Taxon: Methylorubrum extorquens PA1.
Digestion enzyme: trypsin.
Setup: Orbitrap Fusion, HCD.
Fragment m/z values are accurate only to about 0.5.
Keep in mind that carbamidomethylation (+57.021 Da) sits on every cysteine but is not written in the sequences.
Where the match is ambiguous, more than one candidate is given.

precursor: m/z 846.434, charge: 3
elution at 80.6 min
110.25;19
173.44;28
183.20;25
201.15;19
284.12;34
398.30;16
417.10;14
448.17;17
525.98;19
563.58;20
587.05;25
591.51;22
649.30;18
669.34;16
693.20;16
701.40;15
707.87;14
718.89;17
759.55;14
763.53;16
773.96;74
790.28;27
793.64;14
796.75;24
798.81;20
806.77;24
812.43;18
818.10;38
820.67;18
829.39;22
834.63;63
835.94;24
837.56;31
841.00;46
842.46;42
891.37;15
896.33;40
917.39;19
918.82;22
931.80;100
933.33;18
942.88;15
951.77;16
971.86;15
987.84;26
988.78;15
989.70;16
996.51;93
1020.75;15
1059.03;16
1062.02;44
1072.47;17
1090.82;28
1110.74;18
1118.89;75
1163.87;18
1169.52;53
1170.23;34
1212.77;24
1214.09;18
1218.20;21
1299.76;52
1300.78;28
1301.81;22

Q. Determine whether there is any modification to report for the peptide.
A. No, nothing to report.

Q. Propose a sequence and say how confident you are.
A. LSTGGMEAVLAAHPDVAECAVIGIR (confidence 99%)

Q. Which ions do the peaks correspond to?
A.
y8 917.39
y12 1299.76
y13^2 718.89
y15^2 790.28
y17^2 896.33
y18^2 931.80
y19^2 996.51
y20^2 1062.02
y22^2 1118.89
y23^2 1169.52
y24^2 1212.77
b2 201.15
y16-18^2 837.56
b2-18 183.20
b3-18 284.12
Imm-H 110.25
y12+i 1300.78

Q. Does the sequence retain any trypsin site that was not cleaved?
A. Missed sites: 0.

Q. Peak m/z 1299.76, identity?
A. The ion observed at m/z 1299.76 is y12. It represents the last 12 residues (PDVAECAVIGIR), charge 1+.

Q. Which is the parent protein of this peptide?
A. Propionyl-CoA synthetase (KEC54_11260, A0AAX3WKD4), residues 519 to 543 (other genes whose proteins hold it: 1).

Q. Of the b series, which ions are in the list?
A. b2.